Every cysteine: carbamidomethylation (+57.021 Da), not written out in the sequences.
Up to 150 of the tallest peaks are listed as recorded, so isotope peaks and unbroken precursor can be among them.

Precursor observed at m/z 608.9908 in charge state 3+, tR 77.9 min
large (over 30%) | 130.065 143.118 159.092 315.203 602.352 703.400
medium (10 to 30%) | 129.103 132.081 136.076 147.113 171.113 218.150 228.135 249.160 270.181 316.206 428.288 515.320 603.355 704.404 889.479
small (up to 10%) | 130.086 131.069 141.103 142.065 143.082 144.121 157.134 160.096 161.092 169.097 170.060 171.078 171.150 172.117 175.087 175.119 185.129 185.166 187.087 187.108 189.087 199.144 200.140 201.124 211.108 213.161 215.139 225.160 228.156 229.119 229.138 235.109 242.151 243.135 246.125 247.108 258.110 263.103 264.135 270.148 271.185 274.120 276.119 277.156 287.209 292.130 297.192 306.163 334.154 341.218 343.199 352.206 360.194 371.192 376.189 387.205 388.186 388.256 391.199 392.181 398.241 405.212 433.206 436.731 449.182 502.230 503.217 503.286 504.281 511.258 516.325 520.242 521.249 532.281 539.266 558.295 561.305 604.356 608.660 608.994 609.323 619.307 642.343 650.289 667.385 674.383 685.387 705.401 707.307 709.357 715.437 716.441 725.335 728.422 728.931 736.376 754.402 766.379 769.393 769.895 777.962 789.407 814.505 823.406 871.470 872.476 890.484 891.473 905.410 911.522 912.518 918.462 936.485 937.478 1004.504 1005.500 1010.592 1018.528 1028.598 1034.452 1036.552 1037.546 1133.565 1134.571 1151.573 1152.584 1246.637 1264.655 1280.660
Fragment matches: {"147.11": "y1", "218.15": "y2", "315.20": "y3", "428.29": "y4", "515.32": "y5", "602.35": "y6", "703.40": "y7", "352.21": "y7 2+", "889.48": "y8", "1036.55": "y9", "1151.57": "y10", "1264.66": "y11", "171.11": "b2", "270.18": "b3", "398.24": "b4", "561.31": "b5", "674.38": "b6", "936.49": "b8", "129.10": "y1-H2O", "130.09": "y1-NH3", "200.14": "y2-H2O", "201.12": "y2-NH3", "297.19": "y3-H2O", "249.16": "y5-H2O 2+", "685.39": "y7-H2O", "343.20": "y7-H2O 2+", "871.47": "y8-H2O", "436.73": "y8-NH3 2+", "1018.53": "y9-H2O", "1133.57": "y10-H2O", "1246.64": "y11-H2O", "769.39": "y13-H2O 2+", "143.12": "a2", "608.99": "p 3+", "141.10": "internal PA-CO", "161.09": "internal TS-CO", "169.10": "internal PA", "171.08": "internal TS-H2O", "185.17": "internal LV-CO", "189.09": "internal TS", "213.16": "internal LV", "228.14": "internal VQ", "229.12": "internal LD", "235.11": "internal DF-CO", "258.11": "internal TSS-H2O", "263.10": "internal DF", "264.14": "internal QY-CO", "276.12": "internal TSS", "277.16": "internal YL", "292.13": "internal QY", "306.16": "internal FW-CO", "334.15": "internal FW", "341.22": "internal LVQ", "376.19": "internal LDF", "391.20": "internal VQY", "392.18": "internal YLD", "405.21": "internal QYL", "449.18": "internal DFW", "504.28": "internal LVQY", "520.24": "internal QYLD", "136.08": "immonium Y", "159.09": "immonium W", "144.12": "a2 isotope", "160.10": "immonium W isotope", "172.12": "b2 isotope", "229.14": "internal VQ isotope", "271.19": "b3 isotope", "316.21": "y3 isotope", "516.33": "y5 isotope", "521.25": "internal QYLD isotope", "603.36": "y6 isotope", "604.36": "y6 2nd isotope", "704.40": "y7 isotope", "705.40": "y7 2nd isotope", "769.90": "y13-H2O 2+ isotope", "872.48": "y8-H2O isotope", "890.48": "y8 isotope", "891.47": "y8 2nd isotope", "937.48": "b8 isotope", "1037.55": "y9 isotope", "1134.57": "y10-H2O isotope", "1152.58": "y10 isotope"}
Proposed peptides:
#1 GLVQYLDFWTSSLPAK | 0.99
Calculated mass: 1823.9458 Da | Share of listed intensity explained: 78% | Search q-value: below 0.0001 | Residues the ladder does not order: G1-L2

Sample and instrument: Sampled organism(s): Photorhabdus laumondii. Digestion: trypsin. MS/MS acquired on Q Exactive.